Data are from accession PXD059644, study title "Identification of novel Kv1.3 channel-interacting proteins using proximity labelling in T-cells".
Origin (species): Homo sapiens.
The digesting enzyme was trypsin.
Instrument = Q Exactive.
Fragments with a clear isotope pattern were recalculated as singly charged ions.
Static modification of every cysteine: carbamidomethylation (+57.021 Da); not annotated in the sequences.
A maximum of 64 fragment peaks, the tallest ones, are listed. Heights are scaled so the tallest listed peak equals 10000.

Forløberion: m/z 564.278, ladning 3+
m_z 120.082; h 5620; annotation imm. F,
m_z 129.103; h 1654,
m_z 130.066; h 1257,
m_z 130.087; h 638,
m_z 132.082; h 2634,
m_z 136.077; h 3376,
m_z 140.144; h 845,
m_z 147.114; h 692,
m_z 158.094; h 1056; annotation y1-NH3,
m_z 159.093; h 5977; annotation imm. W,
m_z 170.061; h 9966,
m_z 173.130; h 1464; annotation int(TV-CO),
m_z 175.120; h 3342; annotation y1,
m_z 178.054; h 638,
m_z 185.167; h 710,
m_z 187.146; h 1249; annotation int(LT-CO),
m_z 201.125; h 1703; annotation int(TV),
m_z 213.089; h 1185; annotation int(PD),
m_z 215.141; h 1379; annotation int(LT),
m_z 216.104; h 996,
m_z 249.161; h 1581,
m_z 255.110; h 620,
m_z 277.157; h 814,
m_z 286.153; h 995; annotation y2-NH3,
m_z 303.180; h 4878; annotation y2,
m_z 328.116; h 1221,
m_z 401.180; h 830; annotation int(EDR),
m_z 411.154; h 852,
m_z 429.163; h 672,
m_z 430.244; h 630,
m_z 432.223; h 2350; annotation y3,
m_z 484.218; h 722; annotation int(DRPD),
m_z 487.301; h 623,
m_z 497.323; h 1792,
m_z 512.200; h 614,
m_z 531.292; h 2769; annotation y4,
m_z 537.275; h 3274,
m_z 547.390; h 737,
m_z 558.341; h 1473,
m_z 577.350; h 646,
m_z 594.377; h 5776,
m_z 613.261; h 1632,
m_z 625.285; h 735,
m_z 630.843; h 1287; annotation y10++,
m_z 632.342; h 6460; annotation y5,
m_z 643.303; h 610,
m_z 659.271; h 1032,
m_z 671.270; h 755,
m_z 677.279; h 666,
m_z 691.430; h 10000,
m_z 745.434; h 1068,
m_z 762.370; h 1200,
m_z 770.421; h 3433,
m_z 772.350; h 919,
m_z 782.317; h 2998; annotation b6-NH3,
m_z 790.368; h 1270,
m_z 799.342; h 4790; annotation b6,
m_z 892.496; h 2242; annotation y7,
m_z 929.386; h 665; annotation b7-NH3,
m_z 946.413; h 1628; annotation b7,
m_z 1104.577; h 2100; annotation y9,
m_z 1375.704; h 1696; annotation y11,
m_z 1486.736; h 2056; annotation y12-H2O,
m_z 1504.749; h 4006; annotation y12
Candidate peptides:
1) WEDRPDFLTVEQR (confident)
Modified residues: none
Molecular formula: C75H111N21O24
Calculated monoisotopic mass: 1689.8111 Da
Matched intensity: 49%
Species: Homo sapiens
Precursor neutral mass: 1689.812 Da
Stretches of unproven order: P5-D6